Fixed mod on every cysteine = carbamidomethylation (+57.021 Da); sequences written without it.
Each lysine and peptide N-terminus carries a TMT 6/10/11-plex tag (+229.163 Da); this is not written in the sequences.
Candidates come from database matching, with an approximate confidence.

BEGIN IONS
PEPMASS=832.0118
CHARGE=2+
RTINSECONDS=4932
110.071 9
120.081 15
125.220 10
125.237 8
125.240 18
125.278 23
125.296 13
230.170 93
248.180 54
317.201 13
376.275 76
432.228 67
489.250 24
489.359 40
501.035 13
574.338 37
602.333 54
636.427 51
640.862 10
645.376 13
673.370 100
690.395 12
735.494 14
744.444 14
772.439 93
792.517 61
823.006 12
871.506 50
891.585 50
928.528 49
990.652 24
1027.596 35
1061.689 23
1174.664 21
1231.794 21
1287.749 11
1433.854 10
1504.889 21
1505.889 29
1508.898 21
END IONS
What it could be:
1. SDGLAVVGVFLK, confident, 99%
Molecular formula: C72[13C]8H133N15[15N]2O20
Monoisotopic mass: 1662.0122 Da
Precursor mass error: -1.9 ppm
Share of listed intensity explained: 81%
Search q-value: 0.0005
Residues whose order the peaks leave open: none
Annotated peaks: 673.370 -> b5, 772.439 -> b6, 230.170 -> whole tag, 376.275 -> y1, 432.228 -> b2, 792.517 -> y5, 602.333 -> b4, 636.427 -> y3, 871.506 -> b7, 891.585 -> y6, 928.528 -> b8, 489.359 -> y2, 574.338 -> a4, 1027.596 -> b9, 990.652 -> y7, 489.250 -> b3, 1061.689 -> y8, 1231.794 -> y10, 1174.664 -> b10, 120.081 -> F immonium, 744.444 -> a6, 735.494 -> y4, 317.201 -> b1, 645.376 -> a5, 823.006 -> prec-H2O 2+, 1287.749 -> b11

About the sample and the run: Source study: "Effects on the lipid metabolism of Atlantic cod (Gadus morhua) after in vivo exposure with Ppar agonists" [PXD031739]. Species: Gadus morhua. Digestion enzyme: trypsin. Instrument: Q Exactive, HCD.